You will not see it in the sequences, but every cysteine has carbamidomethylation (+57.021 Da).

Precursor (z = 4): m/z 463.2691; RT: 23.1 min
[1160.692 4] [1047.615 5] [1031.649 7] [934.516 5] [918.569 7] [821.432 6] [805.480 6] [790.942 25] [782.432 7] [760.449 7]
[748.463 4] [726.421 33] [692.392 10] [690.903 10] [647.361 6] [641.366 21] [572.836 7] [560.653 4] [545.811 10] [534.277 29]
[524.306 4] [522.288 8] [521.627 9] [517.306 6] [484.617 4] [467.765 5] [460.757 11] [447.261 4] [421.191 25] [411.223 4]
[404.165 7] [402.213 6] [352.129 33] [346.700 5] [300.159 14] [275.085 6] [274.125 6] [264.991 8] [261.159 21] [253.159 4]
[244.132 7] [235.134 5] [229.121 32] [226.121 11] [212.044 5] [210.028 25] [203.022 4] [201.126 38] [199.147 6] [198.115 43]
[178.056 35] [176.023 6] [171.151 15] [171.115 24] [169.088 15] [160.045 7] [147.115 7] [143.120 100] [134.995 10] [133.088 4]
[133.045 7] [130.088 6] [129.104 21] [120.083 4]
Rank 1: AVVEAVHRLDLILCNK
Confidence in the match: high, 90%
Modified residues: only the fixed ones | Formula: C81H140N24O23S | Monoisotopic mass: 1849.0244 Da | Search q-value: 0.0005 | Order taken from the database: A1-V2, R8-D10
Marked peaks: 147.115 = y1+ | 261.159 = y2+ | 421.191 = y3+ | 534.277 = y4+ | 647.361 = y5+ | 760.449 = y6+ | 572.836 = y9++ | 641.366 = y10++ | 690.903 = y11++ | 726.421 = y12++ | 484.617 = y12+++ | 790.942 = y13++ | 560.653 = y14+++ | 171.115 = b2+ | 545.811 = b10++ | 129.104 = y1-H2O+ | 130.088 = y1-NH3+ | 244.132 = y2-NH3+ | 404.165 = y3-NH3+ | 782.432 = y13-NH3++ | 143.120 = a2+ | 171.151 = int. VV-CO | 199.147 = int. VV | 201.126 = int. VE-CO | 229.121 = int. VE | 274.125 = int. LC | 275.085 = int. CN | 300.159 = int. VEA | 522.288 = int. HRLD | 133.045 = Imm-C(cam)

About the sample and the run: The analysed material came from Mus musculus. Sample conditions: material: testis lysate; treatment: immunoprecipitation with anti-SMG7. Proteins were cut into peptides with trypsin. These are HCD spectra acquired on LTQ Orbitrap Elite.